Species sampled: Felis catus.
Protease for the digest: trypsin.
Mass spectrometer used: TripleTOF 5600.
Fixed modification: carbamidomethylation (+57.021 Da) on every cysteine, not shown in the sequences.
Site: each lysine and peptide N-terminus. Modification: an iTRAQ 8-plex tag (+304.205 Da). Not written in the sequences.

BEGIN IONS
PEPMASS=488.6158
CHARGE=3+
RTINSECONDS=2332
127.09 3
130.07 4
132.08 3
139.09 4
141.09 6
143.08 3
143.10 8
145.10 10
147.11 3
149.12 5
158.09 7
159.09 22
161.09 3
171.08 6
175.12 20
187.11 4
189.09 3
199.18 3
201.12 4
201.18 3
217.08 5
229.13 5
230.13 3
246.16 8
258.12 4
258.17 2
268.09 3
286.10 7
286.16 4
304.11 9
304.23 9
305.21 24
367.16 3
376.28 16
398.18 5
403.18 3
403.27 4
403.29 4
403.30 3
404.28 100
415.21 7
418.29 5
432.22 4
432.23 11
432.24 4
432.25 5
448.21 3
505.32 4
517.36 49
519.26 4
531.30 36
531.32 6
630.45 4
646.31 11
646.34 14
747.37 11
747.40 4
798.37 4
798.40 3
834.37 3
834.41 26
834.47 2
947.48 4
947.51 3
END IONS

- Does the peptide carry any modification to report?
  No, there is none to report.

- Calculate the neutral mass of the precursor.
  A neutral mass of 1462.826 Da follows from (m/z − 1.00728) × 3.

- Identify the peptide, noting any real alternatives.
  VLISTDVWAR [99%]

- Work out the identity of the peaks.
  158.09 y(1)-NH3, 159.09 immonium W, 175.12 y(1), 189.09 internal ST, 201.12 internal IS, 217.08 internal TD, 229.13 y(2)-NH3, 230.13 internal WA-CO, 246.16 y(2), 258.12 internal WA, 286.10 internal STD-H2O, 304.11 internal STD, 305.21 intact tag, 376.28 a(1), 403.18 internal STDV, 404.28 b(1), 415.21 y(3)-NH3, 432.23 y(3), 517.36 b(2), 531.30 y(4), 630.45 b(3), 646.34 y(5), 747.37 y(6), 834.41 y(7), 947.48 y(8)

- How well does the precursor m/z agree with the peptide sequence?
  The deviation from the calculated m/z of 488.6223 is -13.3 ppm.

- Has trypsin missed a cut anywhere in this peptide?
  Zero missed sites.